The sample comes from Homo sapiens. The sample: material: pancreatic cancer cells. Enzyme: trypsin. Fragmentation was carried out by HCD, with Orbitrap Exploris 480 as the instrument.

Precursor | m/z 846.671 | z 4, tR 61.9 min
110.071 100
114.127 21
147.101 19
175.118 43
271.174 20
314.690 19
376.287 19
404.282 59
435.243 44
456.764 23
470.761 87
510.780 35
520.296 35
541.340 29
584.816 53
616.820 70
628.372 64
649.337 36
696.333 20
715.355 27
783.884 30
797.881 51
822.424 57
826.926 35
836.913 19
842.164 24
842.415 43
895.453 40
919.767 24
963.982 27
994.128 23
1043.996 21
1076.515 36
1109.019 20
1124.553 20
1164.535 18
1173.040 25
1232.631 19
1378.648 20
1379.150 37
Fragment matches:
y1 +R: 175.118
y5++: 510.780
y7 +PD: 1232.631
y7++: 616.820
y12++: 895.453
y13++ +H: 963.982
y14++ +C(+57.02): 1043.996
y14+++: 696.333
y16++ +EE: 1173.040
y21++: 1378.648
y23+++ +HS: 994.128
b1 +(+304.21)-V: 404.282
b2 +H: 541.340
b2++: 271.174
b3 +S: 628.372
b3++: 314.690
b6++ +PSG: 435.243
b7++ +A: 470.761
b8++ +V: 520.296
b9++ +E: 584.816
b10++ +E: 649.337
b12++ +C(+57.02)H: 797.881
b17++: 1076.515
y11-H2O++: 836.913
y16-NH3++: 1164.535
a1: 376.287
precursor-H2O++++: 842.164
precursor-NH3++++: 842.415
imm. H: 110.071
y21++ iso1: 1379.150
Hits:
1) (+304.21)-VHSPSGAVEEC(+57.02)HVSELEPDK(+304.21)Y(+79.97)AVR [0.99]
Elemental formula: C131[13C]14H230N35[15N]4O49PS
Share of listed intensity explained: 80%
Bonds covered: 13 of 23
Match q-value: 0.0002
Organism: Homo sapiens